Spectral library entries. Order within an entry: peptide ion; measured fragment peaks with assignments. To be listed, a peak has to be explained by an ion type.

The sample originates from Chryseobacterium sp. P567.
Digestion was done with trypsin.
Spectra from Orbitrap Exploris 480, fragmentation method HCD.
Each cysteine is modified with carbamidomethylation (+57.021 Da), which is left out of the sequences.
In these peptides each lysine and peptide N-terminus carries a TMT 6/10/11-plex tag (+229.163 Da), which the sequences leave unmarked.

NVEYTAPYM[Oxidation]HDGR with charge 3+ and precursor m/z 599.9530
m_z:110.071, rel:35, id:imm(H)
m_z:136.075, rel:76, id:imm(Y)
m_z:175.119, rel:21, id:y1
m_z:230.170, rel:100, id:cleaved tag
m_z:232.140, rel:25, id:y2
m_z:344.211, rel:25, id:b1
m_z:443.278, rel:29, id:b2
m_z:484.224, rel:16, id:y4
m_z:567.260, rel:21, id:y5-CH4SO
m_z:572.316, rel:60, id:b3
m_z:730.324, rel:14, id:y6-CH4SO
m_z:735.385, rel:44, id:b4
m_z:794.319, rel:11, id:y6
m_z:818.421, rel:24, id:b5-H2O
m_z:827.375, rel:50, id:y7-CH4SO
m_z:836.430, rel:20, id:b5
m_z:891.375, rel:15, id:y7
Probability: 99%

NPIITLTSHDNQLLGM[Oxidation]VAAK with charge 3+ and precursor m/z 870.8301
m_z:110.071, rel:52, id:imm(H)
m_z:230.170, rel:54, id:cleaved tag
m_z:344.213, rel:57, id:b1
m_z:376.276, rel:40, id:y1
m_z:447.313, rel:34, id:y2
m_z:518.349, rel:62, id:y3
m_z:554.349, rel:25, id:b3
m_z:600.391, rel:13, id:y4-NH3
m_z:617.418, rel:34, id:y4
m_z:661.369, rel:47, id:b10++
m_z:667.434, rel:37, id:b4
m_z:700.456, rel:20, id:y5-CH4SO
m_z:718.391, rel:49, id:b11++
m_z:757.476, rel:90, id:y6-CH4SO
m_z:768.483, rel:24, id:b5
m_z:773.909, rel:26, id:b12-NH3++
m_z:782.419, rel:100, id:b12++
m_z:821.474, rel:42, id:y6
m_z:830.450, rel:15, id:b13-NH3++
m_z:838.961, rel:42, id:b13++
m_z:881.569, rel:20, id:b6
m_z:934.559, rel:26, id:y7
m_z:982.612, rel:25, id:b7
m_z:983.638, rel:30, id:y8-CH4SO
m_z:1051.634, rel:19, id:b8-H2O
Probability: 99%

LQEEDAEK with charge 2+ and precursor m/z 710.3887
m_z:230.170, rel:100, id:cleaved tag
m_z:315.259, rel:23, id:a1
m_z:343.254, rel:39, id:b1
m_z:376.276, rel:45, id:y1
m_z:443.319, rel:4, id:a2
m_z:471.313, rel:22, id:b2
m_z:505.318, rel:13, id:y2
m_z:572.360, rel:7, id:a3
m_z:576.355, rel:64, id:y3
m_z:600.355, rel:17, id:b3
m_z:691.383, rel:18, id:y4
m_z:701.390, rel:15, id:parent-H2O++
m_z:701.880, rel:16, id:parent-NH3++
m_z:729.396, rel:13, id:b4
m_z:820.425, rel:17, id:y5
m_z:844.424, rel:55, id:b5
m_z:915.463, rel:11, id:b6
m_z:949.466, rel:18, id:y6
m_z:1016.514, rel:4, id:a7
m_z:1044.505, rel:23, id:b7
m_z:1059.508, rel:7, id:y7-H2O
m_z:1060.498, rel:12, id:y7-NH3
m_z:1077.526, rel:29, id:y7
Probability: 99%